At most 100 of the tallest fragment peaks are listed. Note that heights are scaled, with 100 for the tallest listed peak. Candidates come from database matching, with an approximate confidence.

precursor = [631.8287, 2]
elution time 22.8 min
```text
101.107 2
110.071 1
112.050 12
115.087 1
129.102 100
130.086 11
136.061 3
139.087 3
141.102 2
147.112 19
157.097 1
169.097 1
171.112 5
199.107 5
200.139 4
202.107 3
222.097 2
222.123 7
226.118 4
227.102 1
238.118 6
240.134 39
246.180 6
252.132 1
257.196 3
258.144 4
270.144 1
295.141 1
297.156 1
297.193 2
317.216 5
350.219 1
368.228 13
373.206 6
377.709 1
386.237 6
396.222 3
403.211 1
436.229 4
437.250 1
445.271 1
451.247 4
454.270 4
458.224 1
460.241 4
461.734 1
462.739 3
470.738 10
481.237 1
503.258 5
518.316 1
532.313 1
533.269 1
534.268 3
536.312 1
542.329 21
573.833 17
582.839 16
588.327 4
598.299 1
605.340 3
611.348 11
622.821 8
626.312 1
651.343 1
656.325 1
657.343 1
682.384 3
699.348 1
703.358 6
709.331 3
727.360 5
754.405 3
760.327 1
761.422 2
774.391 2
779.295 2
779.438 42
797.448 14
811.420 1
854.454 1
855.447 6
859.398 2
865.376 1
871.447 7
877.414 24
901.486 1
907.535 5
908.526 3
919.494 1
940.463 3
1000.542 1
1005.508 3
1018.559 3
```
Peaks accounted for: 147.112 (y1+), 246.180 (y2+), 317.216 (y3+), 445.271 (y4+), 542.329 (y5+), 709.331 (y6+), 877.414 (y8+), 1005.508 (y9+), 503.258 (y9++), 258.144 (b2+), 386.237 (b3+), 129.102 (y1-H2O+), 130.086 (y1-NH3+), 611.348 (y6-H3PO4+), 682.384 (y7-H3PO4+), 779.438 (y8-H3PO4+), 859.398 (y8-H2O+), 907.535 (y9-H3PO4+), 454.270 (y9-H3PO4++), 518.316 (y10-H3PO4++), 240.134 (b2-H2O+), 368.228 (b3-H2O+), 536.312 (b5-H2O+), 919.494 (b9-H3PO4+), 1018.559 (b10-H3PO4+), 582.839 (prec-H3PO4++), 622.821 (prec-H2O++), 141.102 (internal PA-CO), 169.097 (internal PA), 171.112 (internal AV), 226.118 (internal PQ), 257.196 (internal KK), 297.156 (internal PQA), 297.193 (internal KPA), 396.222 (internal PQAV), 101.107 (imm(K))
Top candidate: EKKPAS(+79.97)PQAVK, probability 99%
Molecular formula: C52H92N15O19P | Precursor error: -0.2 ppm | Bonds covered: 8 of 10 | Neutral mass: 1261.643 Da | Residues whose order the peaks leave open: E1-K2, P4-A5

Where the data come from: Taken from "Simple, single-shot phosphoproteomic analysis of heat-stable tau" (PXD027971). Species listed for the study: Macaca mulatta and Rattus norvegicus. The sample: material: dorsolateral prefrontal cortex; time: 7 years of age; age group: young; extract: heat-stable fraction, TiO2 phosphopeptide enrichment. Digested with trypsin. The peptides were measured on Q Exactive.